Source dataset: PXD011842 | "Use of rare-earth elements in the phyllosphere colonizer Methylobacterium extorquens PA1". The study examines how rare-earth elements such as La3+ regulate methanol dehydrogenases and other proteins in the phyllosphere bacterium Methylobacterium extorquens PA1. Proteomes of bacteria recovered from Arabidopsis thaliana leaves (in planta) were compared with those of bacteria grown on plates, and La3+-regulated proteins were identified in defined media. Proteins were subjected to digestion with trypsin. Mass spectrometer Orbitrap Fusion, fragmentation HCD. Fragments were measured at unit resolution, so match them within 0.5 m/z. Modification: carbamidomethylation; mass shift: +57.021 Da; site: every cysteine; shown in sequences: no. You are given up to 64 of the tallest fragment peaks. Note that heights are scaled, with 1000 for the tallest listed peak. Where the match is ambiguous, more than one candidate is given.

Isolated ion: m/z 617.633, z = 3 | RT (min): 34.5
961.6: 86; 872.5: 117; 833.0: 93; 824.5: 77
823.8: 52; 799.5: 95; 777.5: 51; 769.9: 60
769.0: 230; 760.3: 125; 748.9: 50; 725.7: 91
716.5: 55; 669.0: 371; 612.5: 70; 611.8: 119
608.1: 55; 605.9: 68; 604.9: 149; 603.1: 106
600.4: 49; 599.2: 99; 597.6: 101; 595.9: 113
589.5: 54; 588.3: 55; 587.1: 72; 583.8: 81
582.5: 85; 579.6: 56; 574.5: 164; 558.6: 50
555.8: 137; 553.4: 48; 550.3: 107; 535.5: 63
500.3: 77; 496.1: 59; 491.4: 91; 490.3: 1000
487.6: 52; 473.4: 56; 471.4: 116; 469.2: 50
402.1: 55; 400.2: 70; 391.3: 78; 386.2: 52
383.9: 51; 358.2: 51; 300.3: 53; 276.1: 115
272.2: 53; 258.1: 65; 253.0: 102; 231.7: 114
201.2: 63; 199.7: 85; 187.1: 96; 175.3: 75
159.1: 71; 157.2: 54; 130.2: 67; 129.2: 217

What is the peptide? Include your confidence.
DAQSLKNDPAFSDMRR (confidence 0.99)

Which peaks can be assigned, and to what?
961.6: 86 ?; 872.5: 117 b(8); 833.0: 93 y(14)++; 824.5: 77 ?
823.8: 52 ?; 799.5: 95 ?; 777.5: 51 ?; 769.9: 60 ?
769.0: 230 y(13)++; 760.3: 125 ?; 748.9: 50 ?; 725.7: 91 y(12)++
716.5: 55 ?; 669.0: 371 y(11)++; 612.5: 70 ?; 611.8: 119 parent-H2O+++
608.1: 55 ?; 605.9: 68 ?; 604.9: 149 y(10)++; 603.1: 106 ?
600.4: 49 ?; 599.2: 99 ?; 597.6: 101 ?; 595.9: 113 y(10)-H2O++
589.5: 54 ?; 588.3: 55 ?; 587.1: 72 ?; 583.8: 81 ?
582.5: 85 ?; 579.6: 56 ?; 574.5: 164 ?; 558.6: 50 ?
555.8: 137 y(14)+++; 553.4: 48 ?; 550.3: 107 ?; 535.5: 63 ?
500.3: 77 ?; 496.1: 59 ?; 491.4: 91 ?; 490.3: 1000 y(8)++
487.6: 52 ?; 473.4: 56 ?; 471.4: 116 ?; 469.2: 50 ?
402.1: 55 b(4); 400.2: 70 ?; 391.3: 78 ?; 386.2: 52 ?
383.9: 51 ?; 358.2: 51 ?; 300.3: 53 ?; 276.1: 115 ?
272.2: 53 ?; 258.1: 65 ?; 253.0: 102 ?; 231.7: 114 y(3)++
201.2: 63 ?; 199.7: 85 ?; 187.1: 96 b(2); 175.3: 75 y(1)
159.1: 71 a(2); 157.2: 54 ?; 130.2: 67 ?; 129.2: 217 ?